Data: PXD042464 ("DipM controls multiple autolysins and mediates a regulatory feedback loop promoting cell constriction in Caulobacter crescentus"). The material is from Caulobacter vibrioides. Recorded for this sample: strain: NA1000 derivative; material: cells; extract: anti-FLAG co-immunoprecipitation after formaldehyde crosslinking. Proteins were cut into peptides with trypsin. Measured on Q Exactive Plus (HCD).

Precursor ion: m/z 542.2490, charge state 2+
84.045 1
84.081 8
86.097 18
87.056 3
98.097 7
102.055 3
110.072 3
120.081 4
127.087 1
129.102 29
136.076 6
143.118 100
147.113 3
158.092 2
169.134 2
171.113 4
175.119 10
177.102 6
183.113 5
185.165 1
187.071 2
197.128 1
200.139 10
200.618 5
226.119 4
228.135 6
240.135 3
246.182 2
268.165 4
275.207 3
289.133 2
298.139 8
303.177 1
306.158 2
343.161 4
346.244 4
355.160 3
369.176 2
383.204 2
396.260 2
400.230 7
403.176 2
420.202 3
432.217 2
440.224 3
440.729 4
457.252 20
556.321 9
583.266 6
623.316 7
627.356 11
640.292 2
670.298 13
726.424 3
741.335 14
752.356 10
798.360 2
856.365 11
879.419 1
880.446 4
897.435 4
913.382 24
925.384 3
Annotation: [(86.097, "immonium L/I"), (87.056, "immonium N"), (136.076, "immonium Y"), (143.118, "a1"), (158.092, "y1-17"), (171.113, "b1"), (175.119, "y1"), (187.071, "int. DA"), (200.139, "a2"), (228.135, "b2"), (289.133, "y2-17"), (306.158, "y2"), (343.161, "b3"), (403.176, "y3-17"), (420.202, "y3"), (583.266, "y4"), (670.298, "y5"), (741.335, "y6"), (856.365, "y7"), (913.382, "y8")]
Peptide call: [Carbamidomethyl]-LGDASYNMR, probability 85%; alternatively anything else, probability 15%
Modifications: carbamidomethylation on the N-terminus; Formula: C44H70N14O16S; Precursor mass error: +1.8 ppm; Cleavages seen: 8 of 8; Protein: Soluble lytic murein transglycosylase SdpA (sdpA, A0A0H3C7P1); Residues the ladder does not order: none